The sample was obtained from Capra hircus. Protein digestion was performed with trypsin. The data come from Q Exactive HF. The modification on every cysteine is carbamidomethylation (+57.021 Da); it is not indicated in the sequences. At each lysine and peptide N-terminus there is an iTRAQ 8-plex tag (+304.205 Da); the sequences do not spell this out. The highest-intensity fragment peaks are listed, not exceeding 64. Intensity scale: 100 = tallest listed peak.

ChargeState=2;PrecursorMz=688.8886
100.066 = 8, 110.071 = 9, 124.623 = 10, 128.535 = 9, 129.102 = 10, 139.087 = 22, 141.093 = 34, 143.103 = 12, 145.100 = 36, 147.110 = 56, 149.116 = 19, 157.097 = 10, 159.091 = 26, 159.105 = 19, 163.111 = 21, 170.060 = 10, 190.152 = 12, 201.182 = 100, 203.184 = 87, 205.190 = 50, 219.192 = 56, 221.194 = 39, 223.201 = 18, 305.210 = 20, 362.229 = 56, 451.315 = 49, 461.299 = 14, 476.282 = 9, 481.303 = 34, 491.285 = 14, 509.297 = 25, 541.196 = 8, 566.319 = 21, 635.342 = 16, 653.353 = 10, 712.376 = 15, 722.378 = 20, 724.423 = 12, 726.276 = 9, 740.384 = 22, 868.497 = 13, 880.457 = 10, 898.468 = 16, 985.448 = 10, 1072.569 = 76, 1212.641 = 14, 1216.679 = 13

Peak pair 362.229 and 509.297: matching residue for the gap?
It works out to 147.068, which fits phenylalanine (F) (residue mass 147.068).

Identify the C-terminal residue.
Lysine [K].

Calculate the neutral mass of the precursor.
1375.763 Da, where the mass equals 2 times (m/z − 1.00728).

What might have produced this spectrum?
GFGSSWK
Reliability: 98%

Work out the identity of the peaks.
y1: 451.315
y3: 724.423
b1: 362.229
b2: 509.297
b3: 566.319
b4: 653.353
b5: 740.384
b2-H2O: 491.285
b4-H2O: 635.342
b5-H2O: 722.378
a2: 481.303
imm(W): 159.091
cleaved tag: 305.210

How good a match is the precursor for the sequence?
Compared with the calculated m/z (688.8928), the error amounts to -6.0 ppm.